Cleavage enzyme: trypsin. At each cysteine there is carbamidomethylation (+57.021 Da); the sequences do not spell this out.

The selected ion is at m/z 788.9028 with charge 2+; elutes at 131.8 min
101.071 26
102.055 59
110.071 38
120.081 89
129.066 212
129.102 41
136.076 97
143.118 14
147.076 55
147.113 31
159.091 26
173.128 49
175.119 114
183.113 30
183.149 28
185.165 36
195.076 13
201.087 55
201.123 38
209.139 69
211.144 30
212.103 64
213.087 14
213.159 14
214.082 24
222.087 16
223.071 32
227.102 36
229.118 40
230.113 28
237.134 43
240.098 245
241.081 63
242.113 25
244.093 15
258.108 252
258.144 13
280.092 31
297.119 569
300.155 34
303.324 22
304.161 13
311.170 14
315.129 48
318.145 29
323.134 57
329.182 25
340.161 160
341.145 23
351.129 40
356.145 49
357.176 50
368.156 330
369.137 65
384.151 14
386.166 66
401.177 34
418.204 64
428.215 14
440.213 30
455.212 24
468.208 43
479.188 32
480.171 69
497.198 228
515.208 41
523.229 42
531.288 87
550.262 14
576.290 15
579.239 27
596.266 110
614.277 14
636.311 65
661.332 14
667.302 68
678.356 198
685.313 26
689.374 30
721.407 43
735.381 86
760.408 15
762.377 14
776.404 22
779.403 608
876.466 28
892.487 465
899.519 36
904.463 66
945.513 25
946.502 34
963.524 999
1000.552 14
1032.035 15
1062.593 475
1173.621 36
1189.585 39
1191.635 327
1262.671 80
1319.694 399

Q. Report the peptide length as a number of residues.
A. It has 14 residues.

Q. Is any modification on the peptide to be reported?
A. No modification to report.

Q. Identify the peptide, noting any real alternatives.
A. EQGAEVAITFLNER
Estimated probability: 99%
Next best: none

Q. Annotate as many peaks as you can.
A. immonium Q (101.071), a1 (102.055), immonium F (120.081), internal-GA (129.066), y1 (175.119), internal-AE (201.087), internal-EV-CO (201.123), internal-EV (229.118), a2 (230.113), b2-H2O (240.098), b2-NH3 (241.081), internal-NE (244.093), b2 (258.108), b3-H2O (297.119), internal-AEV (300.155), y2 (304.161), b3 (315.129), internal-LNE (357.176), b4-H2O (368.156), b4-NH3 (369.137), b4 (386.166), y3-NH3 (401.177), y3 (418.204), b5-H2O (497.198), b5 (515.208), y4 (531.288), b6-H2O (596.266), b6 (614.277), y5-NH3 (661.332), b7-H2O (667.302), y5 (678.356), b7 (685.313), y6-NH3 (762.377), y6 (779.403), y7 (892.487), y8-H2O (945.513), y8-NH3 (946.502), y8 (963.524), y9 (1062.593), y10-H2O (1173.621), y10 (1191.635), y11 (1262.671), y12 (1319.694)

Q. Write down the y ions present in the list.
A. y1, y2, y3, y4, y5, y6, y7, y8, y9, y10, y11 and y12.

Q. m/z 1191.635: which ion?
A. Assignment for m/z 1191.635: y10, i.e. the last 10 residues (EVAITFLNER), charge 1+.